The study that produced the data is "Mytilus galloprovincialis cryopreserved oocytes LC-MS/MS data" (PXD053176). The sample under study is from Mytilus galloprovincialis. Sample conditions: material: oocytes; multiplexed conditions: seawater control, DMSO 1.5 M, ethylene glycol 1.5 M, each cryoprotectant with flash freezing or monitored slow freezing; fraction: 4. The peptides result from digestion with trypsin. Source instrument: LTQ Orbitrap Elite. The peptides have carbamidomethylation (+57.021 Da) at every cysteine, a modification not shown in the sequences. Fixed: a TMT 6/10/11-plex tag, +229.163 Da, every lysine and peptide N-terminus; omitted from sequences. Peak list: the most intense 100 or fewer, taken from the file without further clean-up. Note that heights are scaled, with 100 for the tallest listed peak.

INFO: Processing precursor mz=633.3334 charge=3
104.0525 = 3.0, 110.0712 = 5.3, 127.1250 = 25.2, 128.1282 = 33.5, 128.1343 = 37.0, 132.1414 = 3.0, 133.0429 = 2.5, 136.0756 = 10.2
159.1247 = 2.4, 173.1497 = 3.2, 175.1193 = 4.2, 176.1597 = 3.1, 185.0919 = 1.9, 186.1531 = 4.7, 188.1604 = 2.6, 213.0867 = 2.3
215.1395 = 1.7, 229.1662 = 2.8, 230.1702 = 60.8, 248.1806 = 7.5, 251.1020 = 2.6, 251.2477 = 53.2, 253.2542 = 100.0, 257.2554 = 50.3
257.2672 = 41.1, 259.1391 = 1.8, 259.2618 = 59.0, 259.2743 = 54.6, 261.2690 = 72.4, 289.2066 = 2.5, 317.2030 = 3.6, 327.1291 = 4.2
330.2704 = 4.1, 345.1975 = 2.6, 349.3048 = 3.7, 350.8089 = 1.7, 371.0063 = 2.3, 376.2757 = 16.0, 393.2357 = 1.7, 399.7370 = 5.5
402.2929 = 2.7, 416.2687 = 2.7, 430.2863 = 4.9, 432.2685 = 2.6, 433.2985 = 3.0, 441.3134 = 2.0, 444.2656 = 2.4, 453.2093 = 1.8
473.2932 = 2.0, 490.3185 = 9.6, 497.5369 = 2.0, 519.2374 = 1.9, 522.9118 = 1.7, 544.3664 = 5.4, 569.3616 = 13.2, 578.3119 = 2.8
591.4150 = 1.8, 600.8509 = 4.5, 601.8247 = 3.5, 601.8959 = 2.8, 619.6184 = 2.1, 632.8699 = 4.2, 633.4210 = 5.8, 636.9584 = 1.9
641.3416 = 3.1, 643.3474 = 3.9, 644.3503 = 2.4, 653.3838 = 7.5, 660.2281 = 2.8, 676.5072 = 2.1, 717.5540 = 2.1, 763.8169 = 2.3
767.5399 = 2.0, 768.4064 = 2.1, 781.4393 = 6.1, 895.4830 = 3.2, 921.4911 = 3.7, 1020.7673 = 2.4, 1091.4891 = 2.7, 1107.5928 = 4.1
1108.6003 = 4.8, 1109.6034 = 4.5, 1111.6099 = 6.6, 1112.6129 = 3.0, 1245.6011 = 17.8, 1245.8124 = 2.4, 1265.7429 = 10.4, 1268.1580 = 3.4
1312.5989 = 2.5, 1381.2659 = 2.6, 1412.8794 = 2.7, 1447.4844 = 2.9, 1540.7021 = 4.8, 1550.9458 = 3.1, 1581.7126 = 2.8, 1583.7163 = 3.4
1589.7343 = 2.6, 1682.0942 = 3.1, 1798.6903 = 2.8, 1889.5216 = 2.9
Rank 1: SIRPDNMSDYNK
Conf.: 0.90
Other contenders: none
Elemental formula: C75[13C]8H134N20[15N]2O26S
Monoisotopic mass: 1896.9769 Da
Precursor mass error: +0.8 ppm
Protein: Histone deacetylase (MGAL_10B094344, A0A8B6CG13)
Protein's organism: Mytilus galloprovincialis
Measured neutral mass: 1896.978 Da
Order not shown by the fragments: P4-D5, N6-S8
Fragment annotation: immonium M = 104.0525 | reporter = 127.1250 | reporter = 128.1282 | reporter = 128.1343 | immonium Y = 136.0756 | tag ion = 230.1702 | a(1) = 289.2066 | b(1) = 317.2030 | y(1) = 376.2757 | b(5)^2 = 399.7370 | a(2) = 402.2929 | b(2) = 430.2863 | y(2)-NH3 = 473.2932 | y(2) = 490.3185 | b(3)-NH3 = 569.3616 | y(3) = 653.3838 | y(4) = 768.4064 | b(5)-NH3 = 781.4393 | b(6)-NH3 = 895.4830 | b(9) = 1245.6011 | y(9) = 1312.5989